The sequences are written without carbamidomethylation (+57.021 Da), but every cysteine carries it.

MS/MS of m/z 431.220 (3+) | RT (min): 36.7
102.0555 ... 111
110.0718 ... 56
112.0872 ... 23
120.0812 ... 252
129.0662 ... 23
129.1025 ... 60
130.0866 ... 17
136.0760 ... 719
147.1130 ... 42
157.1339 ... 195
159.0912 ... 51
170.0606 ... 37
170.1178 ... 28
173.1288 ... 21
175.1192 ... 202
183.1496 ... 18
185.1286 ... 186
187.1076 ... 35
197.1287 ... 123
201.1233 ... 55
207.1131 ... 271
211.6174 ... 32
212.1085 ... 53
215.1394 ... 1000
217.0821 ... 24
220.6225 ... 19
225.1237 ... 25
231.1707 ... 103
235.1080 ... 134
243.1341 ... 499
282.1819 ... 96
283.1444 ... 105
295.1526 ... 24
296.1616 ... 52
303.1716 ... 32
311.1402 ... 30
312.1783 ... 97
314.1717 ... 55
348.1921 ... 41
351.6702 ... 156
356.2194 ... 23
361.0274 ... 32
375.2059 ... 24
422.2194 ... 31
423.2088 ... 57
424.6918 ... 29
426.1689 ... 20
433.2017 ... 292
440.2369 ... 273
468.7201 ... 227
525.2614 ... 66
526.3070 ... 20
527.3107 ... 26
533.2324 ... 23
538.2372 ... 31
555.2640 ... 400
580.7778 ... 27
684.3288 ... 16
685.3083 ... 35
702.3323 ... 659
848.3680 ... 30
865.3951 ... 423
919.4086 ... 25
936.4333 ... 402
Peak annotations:
102.0555	immonium E
110.0718	immonium H
112.0872	immonium R-17
120.0812	immonium F
136.0760	immonium Y
157.1339	internal-IA-28
175.1192	y(1)
185.1286	internal-IA
207.1131	internal-AY-28
212.1085	y(3)-17^2+
215.1394	a(2)
220.6225	y(3)^2+
225.1237	b(2)-18
235.1080	internal-AY
243.1341	b(2)
283.1444	internal-YF-28
295.1526	y(2)-17
296.1616	internal-EIA-18
311.1402	internal-YF
312.1783	y(2)
314.1717	internal-EIA
348.1921	internal-IAY
351.6702	y(5)^2+
356.2194	b(3)
422.2194	y(3)-18
423.2088	y(3)-17
424.6918	y(6)-17^2+
426.1689	internal-YFD
433.2017	y(6)^2+
440.2369	y(3)
468.7201	y(7)^2+
525.2614	y(8)^2+
538.2372	y(4)-17
555.2640	y(4)
580.7778	y(9)-18^2+
684.3288	y(5)-18
685.3083	y(5)-17
702.3323	y(5)
848.3680	y(6)-17
865.3951	y(6)
919.4086	y(7)-17
936.4333	y(7)
ID: LEIAYFDQHR
Estimated confidence: confident, 99%
PTMs: none | Calculated monoisotopic mass: 1290.6357 Da | Taxon: Photorhabdus laumondii | Neutral mass: 1290.638 Da

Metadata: Origin (species): Photorhabdus laumondii. The peptides result from digestion with trypsin. These spectra were measured on Q Exactive.